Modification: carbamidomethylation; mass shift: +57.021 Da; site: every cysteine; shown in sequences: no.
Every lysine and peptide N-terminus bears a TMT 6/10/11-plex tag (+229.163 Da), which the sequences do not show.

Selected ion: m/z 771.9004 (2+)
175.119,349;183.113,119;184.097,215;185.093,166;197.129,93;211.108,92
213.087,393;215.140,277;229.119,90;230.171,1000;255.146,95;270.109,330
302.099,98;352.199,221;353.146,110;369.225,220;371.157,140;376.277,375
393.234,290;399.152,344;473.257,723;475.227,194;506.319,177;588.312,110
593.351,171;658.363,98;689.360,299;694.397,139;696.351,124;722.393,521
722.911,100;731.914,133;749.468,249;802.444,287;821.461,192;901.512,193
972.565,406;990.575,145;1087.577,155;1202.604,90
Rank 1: GADPGS[+79.9663]PGLLPPR
Probability correct: 0.90
Also possible: none found
Mods: phosphorylation on S6
Chemical formula: C62[13C]4H109N17[15N]O22P
Calculated monoisotopic mass: 1541.7806 Da
Matched intensity: 42%
Cleavages seen: 4 of 12
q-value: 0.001
Source protein: F-box/LRR-repeat protein 19 (Fbxl19, Q6PB97)
Residues: 230-242
Identified fragments: 175.119 (y1), 230.171 (tag ion), 255.146 (y2-NH3), 270.109 (internal DPG), 352.199 (y3-NH3), 369.225 (y3), 473.257 (b3), 696.351 (b6-H3PO4), 722.911 (parent-H3PO4^2), 749.468 (y7), 972.565 (y10-H3PO4), 1087.577 (y11-H3PO4)

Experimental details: In terms of species, the sample is from Mus musculus. The sample: material: cultured cortical neurons; time: 14-15 days in vitro; medium: Basal Medium Eagle with B-27, FBS, glucose, L-glutamine; extract: phosphopeptide enrichment; mixed conditions: control vector (channels 126-128C) and Slk knockdown shRNA (channels 129N-131). Peptides were generated by digestion with trypsin. MS/MS on Q Exactive, fragmentation by HCD.